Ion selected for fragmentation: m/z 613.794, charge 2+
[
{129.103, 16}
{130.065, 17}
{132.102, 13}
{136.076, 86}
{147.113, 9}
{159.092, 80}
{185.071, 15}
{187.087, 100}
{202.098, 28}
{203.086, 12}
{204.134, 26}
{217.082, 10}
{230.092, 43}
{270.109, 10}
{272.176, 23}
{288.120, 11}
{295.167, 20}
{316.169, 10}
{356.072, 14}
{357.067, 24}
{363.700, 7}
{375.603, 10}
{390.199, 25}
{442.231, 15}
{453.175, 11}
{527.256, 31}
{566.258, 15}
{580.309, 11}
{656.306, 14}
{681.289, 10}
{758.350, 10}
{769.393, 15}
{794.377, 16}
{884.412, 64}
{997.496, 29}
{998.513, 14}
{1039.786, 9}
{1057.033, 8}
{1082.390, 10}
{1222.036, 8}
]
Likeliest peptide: [+43.0058]-WLDIEHADGK (confident)
Modified residues: carbamylation on the N-terminus; Molecular formula: C54H79N15O18; Bond coverage: 8 of 9; Protein match: Neutral alpha-glucosidase AB (GANAB, Q14697); Position in protein: 427-436; Protein's organism: Homo sapiens; Precursor neutral mass: 1225.573 Da
Peak assignments: 147.113 (y1), 204.134 (y2), 390.199 (y4), 527.256 (y5), 656.306 (y6), 769.393 (y7), 884.412 (y8), 997.496 (y9), 230.092 (b1), 129.103 (y1-H2O), 202.098 (a1), 453.175 (int(EHAD)), 159.092 (imm(W))

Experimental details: Sample: Homo sapiens. Sample details: clinical group: histologically normal; time: adult; material: monocytes; extract: basic reversed-phase peptide fractionation; method: basic reversed-phase fractionation, LTQ Orbitrap Elite; fraction: 01. Dissociation method: HCD.